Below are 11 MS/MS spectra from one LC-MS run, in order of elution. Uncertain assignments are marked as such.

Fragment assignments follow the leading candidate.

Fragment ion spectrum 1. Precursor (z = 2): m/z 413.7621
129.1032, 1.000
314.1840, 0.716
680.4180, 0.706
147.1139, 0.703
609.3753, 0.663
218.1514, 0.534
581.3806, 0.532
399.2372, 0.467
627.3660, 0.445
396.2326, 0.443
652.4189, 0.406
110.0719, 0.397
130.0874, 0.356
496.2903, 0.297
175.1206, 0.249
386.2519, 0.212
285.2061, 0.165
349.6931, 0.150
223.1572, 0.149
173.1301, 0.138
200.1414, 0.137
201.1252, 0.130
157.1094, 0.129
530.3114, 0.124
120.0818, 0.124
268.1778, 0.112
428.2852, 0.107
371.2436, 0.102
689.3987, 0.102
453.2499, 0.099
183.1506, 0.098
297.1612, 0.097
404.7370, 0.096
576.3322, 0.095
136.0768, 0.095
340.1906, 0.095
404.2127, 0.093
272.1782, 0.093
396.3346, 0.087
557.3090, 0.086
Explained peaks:
y1-H2O	129.10
y1-NH3	130.09
y1	147.11
y2-H2O	200.14
y2-NH3	201.13
y2	218.15
int. IEP	340.19
a3	371.24
b3	399.24
y4	428.29
b4	496.29
a5	581.38
b5	609.38
a6	652.42
b6	680.42
Best match: RIEPIAK
Estimated confidence: 75%
Alternative assignments: none
Observed mass: 825.510 Da

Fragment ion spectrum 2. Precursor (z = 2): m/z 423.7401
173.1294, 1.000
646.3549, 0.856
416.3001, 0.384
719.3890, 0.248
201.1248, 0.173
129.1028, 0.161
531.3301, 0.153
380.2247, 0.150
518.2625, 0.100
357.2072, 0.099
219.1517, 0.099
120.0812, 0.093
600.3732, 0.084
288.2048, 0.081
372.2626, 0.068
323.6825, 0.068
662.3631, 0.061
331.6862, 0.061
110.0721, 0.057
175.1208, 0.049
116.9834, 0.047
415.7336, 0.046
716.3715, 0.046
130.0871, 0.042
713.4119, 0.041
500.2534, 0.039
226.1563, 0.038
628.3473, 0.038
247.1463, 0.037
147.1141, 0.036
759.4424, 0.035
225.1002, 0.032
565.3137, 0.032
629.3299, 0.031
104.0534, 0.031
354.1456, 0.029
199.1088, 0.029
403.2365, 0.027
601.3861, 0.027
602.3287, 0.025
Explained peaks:
y1-H2O	129.10
y1-NH3	130.09
y1	147.11
a2	173.13
b2	201.12
y5²⁺	323.68
y6²⁺	380.22
y3	416.30
int. DDIR	500.25
y4	531.33
y5-H2O	628.35
y5-NH3	629.33
y5	646.35
y6	759.44
Best match: SLDDIRK
Estimated confidence: 85%
Alternative assignments: none
Modifications: none; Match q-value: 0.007; Observed mass: 845.466 Da

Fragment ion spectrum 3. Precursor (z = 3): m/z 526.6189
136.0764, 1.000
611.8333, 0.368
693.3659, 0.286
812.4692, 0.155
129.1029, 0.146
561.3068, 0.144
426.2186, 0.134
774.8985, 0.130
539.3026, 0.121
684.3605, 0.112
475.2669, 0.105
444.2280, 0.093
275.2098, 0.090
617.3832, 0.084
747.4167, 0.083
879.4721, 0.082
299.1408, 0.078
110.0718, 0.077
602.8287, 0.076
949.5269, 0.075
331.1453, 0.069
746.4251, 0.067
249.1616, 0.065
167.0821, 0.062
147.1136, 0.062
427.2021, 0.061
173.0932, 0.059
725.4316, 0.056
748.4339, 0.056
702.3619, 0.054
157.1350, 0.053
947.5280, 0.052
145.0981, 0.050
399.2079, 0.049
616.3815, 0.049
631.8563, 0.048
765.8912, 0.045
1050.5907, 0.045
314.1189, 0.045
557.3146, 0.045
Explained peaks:
y1-H2O	129.10
y1	147.11
y11²⁺	631.86
y8	947.53
Best match: SDITTLSLTEVRDK
Estimated confidence: 55%
Alternative assignments: none
Observed mass: 1576.835 Da
Apparently also in the isolation window: QMALLYYTATHSAEHLKK [z=4] - y2 275.21, b3 331.15, b4 444.23, b5 557.31, y6 725.43, y8 949.53

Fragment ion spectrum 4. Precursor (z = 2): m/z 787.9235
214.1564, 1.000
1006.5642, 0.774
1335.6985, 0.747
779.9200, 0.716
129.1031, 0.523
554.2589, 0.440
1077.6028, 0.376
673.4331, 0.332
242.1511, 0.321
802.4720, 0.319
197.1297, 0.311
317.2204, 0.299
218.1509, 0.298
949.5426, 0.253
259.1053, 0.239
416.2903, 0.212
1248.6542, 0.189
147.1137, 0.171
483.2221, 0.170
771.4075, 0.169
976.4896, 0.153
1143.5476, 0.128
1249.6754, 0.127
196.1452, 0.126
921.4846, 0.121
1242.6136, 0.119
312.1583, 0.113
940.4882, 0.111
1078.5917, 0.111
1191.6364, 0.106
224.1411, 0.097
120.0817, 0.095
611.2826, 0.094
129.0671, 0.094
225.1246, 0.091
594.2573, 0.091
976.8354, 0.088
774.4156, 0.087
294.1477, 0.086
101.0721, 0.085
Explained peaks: no ion series assigned
Best match: no peptide assigned
Observed mass: 1573.832 Da
Some peaks fit a peptide that may have been co-isolated: QISGNAGFEGSIVVAK [z=2] - y1 147.11, y2 218.15, b2 242.15, y3 317.22, y8 802.47, y12 1191.64, y13 1248.65, y14 1335.70

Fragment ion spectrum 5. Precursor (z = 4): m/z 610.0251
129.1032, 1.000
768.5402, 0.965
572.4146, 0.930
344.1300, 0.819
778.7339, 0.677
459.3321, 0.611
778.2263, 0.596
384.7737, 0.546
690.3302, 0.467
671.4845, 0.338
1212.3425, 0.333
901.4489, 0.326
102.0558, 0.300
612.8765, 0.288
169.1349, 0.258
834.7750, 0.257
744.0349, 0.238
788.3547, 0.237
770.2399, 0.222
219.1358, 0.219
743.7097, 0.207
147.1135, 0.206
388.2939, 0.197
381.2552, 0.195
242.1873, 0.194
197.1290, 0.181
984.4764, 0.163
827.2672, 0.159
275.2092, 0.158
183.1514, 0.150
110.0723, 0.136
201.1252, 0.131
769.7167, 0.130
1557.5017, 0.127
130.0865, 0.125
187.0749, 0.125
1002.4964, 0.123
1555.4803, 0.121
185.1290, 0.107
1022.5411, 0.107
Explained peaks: no ion series assigned
Best match: no confident match
Observed mass: 2436.071 Da

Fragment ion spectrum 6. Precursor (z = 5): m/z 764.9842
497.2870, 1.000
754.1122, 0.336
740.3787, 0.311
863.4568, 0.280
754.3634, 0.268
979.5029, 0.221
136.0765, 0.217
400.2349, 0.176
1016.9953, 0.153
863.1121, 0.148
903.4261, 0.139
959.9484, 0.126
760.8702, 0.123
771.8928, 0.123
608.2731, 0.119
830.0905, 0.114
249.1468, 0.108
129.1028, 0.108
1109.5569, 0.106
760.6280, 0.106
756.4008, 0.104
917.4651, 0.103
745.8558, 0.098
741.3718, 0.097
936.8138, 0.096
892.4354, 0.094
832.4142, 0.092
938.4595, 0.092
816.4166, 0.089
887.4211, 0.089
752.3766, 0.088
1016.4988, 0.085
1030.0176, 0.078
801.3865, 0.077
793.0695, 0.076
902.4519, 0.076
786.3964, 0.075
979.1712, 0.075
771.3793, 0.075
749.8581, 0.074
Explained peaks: no ion series assigned
Best match: no peptide assigned
Observed mass: 3819.885 Da

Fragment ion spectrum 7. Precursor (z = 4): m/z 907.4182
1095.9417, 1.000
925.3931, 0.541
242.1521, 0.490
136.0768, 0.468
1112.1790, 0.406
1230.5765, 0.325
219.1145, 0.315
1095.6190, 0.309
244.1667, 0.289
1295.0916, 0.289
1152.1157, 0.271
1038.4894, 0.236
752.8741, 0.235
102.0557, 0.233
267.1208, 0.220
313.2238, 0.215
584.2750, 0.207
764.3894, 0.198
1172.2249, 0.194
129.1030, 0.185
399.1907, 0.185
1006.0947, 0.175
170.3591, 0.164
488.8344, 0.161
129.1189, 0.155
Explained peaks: no ion series assigned
Best match: no confident match
Observed mass: 3625.644 Da

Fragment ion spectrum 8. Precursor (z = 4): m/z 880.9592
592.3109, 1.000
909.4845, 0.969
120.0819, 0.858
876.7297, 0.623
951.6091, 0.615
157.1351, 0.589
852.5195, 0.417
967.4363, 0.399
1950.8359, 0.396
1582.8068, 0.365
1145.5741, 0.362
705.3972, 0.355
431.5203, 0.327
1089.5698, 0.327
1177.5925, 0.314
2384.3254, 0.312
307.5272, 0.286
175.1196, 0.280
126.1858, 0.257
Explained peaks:
immonium F	120.08
y1	175.12
y6	592.31
y7	705.40
b8	852.52
y9	909.48
b9	951.61
Best match: LRAILDGLVAEADASPYNVESGAGELGFISSGVSR
Estimated confidence: 60%
Alternative assignments: none
Observed mass: 3519.808 Da

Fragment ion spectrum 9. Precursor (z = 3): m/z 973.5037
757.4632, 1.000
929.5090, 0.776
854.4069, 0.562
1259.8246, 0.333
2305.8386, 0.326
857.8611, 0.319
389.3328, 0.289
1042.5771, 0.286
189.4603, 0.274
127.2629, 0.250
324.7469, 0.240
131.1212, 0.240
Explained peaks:
y7	757.46
b8	854.41
y9	929.51
y10	1042.58
Best match: AKGYDTFAPIGPWIETELGDPASLTLR
Estimated confidence: 60%
Alternative assignments: none
Observed mass: 2917.489 Da

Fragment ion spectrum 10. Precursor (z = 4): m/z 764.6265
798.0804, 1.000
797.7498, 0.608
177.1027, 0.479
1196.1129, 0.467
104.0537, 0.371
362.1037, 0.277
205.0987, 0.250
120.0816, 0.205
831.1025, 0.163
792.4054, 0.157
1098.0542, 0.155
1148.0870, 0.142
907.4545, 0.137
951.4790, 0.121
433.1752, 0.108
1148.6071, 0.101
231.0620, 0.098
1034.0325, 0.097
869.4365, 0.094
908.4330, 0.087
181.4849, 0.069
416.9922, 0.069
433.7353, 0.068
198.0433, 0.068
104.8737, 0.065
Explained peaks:
immonium M	104.05
immonium F	120.08
a2	177.10
b2	205.10
int. DD	231.06
int. MDD	362.10
y20³⁺	797.75
y20³⁺+i	798.08
y23³⁺	907.45
y7	908.43
y18²⁺	1098.05
y20²⁺	1196.11
Best match: GFMDDVPVEAVRKFEEGLQEYFHNAK
Estimated confidence: 60%
Alternative assignments: none
Observed mass: 3054.477 Da

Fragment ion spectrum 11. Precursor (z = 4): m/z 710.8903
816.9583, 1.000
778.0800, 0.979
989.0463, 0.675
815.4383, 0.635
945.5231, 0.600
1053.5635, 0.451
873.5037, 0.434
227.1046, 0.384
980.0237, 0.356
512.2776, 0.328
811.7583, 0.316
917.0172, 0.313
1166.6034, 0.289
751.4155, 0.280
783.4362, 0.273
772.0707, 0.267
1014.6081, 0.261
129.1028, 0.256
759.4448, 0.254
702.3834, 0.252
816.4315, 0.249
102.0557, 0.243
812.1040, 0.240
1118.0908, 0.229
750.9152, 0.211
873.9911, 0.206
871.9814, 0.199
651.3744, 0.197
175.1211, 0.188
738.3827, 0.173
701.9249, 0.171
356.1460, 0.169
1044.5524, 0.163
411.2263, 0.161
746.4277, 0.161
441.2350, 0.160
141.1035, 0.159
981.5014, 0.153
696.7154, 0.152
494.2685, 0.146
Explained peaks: no ion series assigned
Best match: none found
Observed mass: 2839.532 Da

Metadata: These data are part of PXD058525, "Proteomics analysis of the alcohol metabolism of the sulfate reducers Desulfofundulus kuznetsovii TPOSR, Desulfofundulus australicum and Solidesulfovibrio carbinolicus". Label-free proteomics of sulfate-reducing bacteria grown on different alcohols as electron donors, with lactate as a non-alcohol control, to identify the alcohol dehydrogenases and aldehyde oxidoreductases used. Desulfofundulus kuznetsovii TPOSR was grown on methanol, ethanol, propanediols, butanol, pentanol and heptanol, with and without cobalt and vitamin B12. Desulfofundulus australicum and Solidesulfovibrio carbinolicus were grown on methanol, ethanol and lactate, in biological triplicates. Recorded for this sample: material: cells; genotype: wild type; treatment: electron donor: ethanol; dose: 20 mM; medium: sulfate basal medium with cobalt and vitamin B12; time: mid-exponential phase. The protease here was trypsin. Instrument = Orbitrap Exploris 480; fragmentation = HCD.